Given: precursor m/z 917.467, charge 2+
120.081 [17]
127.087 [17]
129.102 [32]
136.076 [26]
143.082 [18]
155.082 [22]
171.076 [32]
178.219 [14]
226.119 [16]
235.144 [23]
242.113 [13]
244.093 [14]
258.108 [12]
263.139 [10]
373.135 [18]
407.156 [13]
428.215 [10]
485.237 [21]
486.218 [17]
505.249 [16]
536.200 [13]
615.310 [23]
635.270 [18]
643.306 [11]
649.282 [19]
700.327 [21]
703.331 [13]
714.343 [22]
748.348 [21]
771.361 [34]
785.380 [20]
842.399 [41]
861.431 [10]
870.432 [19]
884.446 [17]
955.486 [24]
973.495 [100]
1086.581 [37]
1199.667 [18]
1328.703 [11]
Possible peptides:
1) VYDQELLGPSDKSQAAL, probability 90%
Modified residues: none
Elemental formula: C80H128N20O29
Monoisotopic mass: 1832.9156 Da
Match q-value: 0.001
Protein: MICOS complex subunit MIC13 (MICOS13, Q5XKP0)
Protein positions: 25-41
Organism: Homo sapiens
Measured neutral mass: 1832.919 Da
Annotated peaks: 973.50 [y(10)], 1086.58 [y(11)], 1199.67 [y(12)], 1328.70 [y(13)], 263.14 [b(2)], 635.27 [b(5)], 748.35 [b(6)], 861.43 [b(7)], 955.49 [y(10)-H2O], 235.14 [a(2)], 242.11 [int. GPS], 373.14 [int. DQE], 407.16 [int. YDQ], 428.22 [int. PSDK], 486.22 [int. DQEL], 536.20 [int. YDQE], 643.31 [int. PSDKSQ], 136.08 [imm. Y]

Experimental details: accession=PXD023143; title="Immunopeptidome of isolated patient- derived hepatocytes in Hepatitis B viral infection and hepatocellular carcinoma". The sample material stems from Homo sapiens. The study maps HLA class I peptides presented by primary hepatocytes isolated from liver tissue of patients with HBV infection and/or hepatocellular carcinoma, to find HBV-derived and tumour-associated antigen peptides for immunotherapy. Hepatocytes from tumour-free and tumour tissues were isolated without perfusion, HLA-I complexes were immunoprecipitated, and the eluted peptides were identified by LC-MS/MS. Sample details: extract: HLA-I bound peptides (immunoprecipitation). Enzyme: none (no digestion step). How were the spectra acquired? On Orbitrap Fusion Lumos, using HCD.